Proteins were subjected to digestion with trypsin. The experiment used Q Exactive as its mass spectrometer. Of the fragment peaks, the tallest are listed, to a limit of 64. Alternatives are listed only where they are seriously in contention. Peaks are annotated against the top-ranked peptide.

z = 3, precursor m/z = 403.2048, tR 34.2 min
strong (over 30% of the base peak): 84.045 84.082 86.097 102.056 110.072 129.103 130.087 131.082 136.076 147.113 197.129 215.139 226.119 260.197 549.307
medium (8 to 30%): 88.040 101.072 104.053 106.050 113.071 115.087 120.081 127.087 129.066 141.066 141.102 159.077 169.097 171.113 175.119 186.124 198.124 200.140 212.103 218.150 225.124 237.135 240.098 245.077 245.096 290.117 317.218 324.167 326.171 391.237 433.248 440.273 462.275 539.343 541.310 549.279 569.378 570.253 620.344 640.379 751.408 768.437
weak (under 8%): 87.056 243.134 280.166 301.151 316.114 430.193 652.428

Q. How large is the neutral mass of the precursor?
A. (m/z − 1.00728) × 3 = 1206.593 Da.

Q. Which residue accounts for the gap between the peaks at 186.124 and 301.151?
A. The spacing of 115.027 matches aspartate (D), whose residue mass is 115.027.

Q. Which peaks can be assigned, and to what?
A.
147.113 → y1 +K
260.197 → y2 +L
391.237 → y3 +M
462.275 → y4 +A
549.307 → y5 +S
620.344 → y6 +A
186.124 → b2 +GK
301.151 → b3 +D
430.193 → b4 +E
129.103 → y1-H2O
130.087 → y1-NH3
169.097 → b2-NH3
570.253 → b6-H2O
290.117 → int(SAM)
316.114 → int(DEA)
84.045 → E-H2O immonium
84.082 → K-NH3 immonium
86.097 → L/I immonium
88.040 → D immonium
102.056 → E immonium
104.053 → M immonium

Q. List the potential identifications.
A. GKDEASASAMLK
ID confidence: 99%
Alternative assignments: none close
Apparently also in the isolation window: ELTPQVSHVAK [z=3] - y2 218.150, b2 243.134, y3 317.218, y5 541.310, y6 640.379, y7 768.437